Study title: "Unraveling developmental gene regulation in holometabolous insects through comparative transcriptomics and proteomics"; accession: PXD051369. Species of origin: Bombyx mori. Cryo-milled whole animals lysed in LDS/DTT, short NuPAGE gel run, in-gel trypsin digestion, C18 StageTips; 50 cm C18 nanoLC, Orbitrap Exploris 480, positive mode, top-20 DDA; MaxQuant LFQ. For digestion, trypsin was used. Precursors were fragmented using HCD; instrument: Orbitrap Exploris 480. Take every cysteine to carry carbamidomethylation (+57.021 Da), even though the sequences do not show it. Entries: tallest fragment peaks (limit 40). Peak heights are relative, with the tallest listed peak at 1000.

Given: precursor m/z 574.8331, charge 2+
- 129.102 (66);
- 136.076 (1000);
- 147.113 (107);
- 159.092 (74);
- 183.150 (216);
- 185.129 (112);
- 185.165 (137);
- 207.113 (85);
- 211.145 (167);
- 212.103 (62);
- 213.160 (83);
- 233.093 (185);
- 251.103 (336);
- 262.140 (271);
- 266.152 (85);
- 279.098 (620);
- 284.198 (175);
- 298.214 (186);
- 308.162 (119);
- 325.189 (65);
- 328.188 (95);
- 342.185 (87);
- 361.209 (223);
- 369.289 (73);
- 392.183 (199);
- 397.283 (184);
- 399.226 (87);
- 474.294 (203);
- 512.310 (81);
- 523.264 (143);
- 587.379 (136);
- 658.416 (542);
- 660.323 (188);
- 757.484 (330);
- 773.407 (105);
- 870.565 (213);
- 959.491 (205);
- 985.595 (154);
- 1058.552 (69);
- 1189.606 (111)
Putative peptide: YDLVALLVDK 99%
Molecular formula: C54H89N11O16
Theoretical neutral mass: 1147.6489 Da
Mass error: +2.4 ppm
Share of listed intensity explained: 72%
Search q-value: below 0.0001
Fragment ions: {"147.113": "y1", "262.140": "y2", "361.209": "y3", "474.294": "y4", "587.379": "y5", "658.416": "y6", "757.484": "y7", "870.565": "y8", "985.595": "y9", "279.098": "b2", "392.183": "b3", "129.102": "y1-H2O", "251.103": "a2", "185.129": "int. AL", "185.165": "int. LV-CO", "213.160": "int. LV", "284.198": "int. LVA", "298.214": "int. ALL", "328.188": "int. DLV", "397.283": "int. LVAL", "399.226": "int. DLVA", "136.076": "imm(Y)"}